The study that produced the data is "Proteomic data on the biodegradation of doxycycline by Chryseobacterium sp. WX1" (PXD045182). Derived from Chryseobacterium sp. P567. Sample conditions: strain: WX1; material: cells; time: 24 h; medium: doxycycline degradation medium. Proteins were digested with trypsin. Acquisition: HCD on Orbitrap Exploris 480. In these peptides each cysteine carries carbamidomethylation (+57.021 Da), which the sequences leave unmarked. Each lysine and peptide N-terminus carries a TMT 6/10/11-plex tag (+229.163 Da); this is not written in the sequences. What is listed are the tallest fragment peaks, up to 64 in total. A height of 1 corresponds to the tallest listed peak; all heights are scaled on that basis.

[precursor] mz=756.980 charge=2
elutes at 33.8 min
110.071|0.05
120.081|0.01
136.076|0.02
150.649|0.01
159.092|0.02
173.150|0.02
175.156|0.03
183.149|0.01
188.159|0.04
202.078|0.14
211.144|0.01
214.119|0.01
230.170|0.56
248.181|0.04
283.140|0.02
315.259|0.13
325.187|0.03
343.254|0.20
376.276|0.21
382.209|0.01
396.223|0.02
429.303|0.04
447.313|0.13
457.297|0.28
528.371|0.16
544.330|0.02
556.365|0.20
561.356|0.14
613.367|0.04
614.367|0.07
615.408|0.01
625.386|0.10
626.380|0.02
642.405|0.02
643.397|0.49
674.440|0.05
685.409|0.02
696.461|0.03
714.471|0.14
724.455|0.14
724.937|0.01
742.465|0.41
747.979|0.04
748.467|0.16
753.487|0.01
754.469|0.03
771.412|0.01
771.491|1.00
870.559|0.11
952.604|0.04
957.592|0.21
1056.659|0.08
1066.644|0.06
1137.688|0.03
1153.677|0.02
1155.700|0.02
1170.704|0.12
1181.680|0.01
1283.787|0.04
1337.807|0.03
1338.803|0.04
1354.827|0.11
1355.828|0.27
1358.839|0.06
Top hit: LNVSVPLNAK
Reliability: 0.99
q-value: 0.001
Measured neutral mass: 1511.945 Da
Residues the ladder does not order: none
Marked peaks: 183.149 internal PL-CO; 211.144 internal PL; 214.119 internal NV; 230.170 intact tag; 315.259 a1; 325.187 internal PLN; 343.254 b1; 376.276 y1; 396.223 internal PLNA; 429.303 a2; 447.313 y2; 457.297 b2; 528.371 a3; 544.330 y3-NH3; 556.365 b3; 561.356 y3; 625.386 b4-H2O; 643.397 b4; 674.440 y4; 714.471 a5; 724.455 b5-H2O; 742.465 b5; 747.979 parent-H2O++; 748.467 parent-NH3++; 754.469 y5-NH3; 771.491 y5; 870.559 y6; 952.604 b7; 957.592 y7; 1056.659 y8; 1066.644 b8; 1137.688 b9; 1153.677 y9-NH3; 1170.704 y9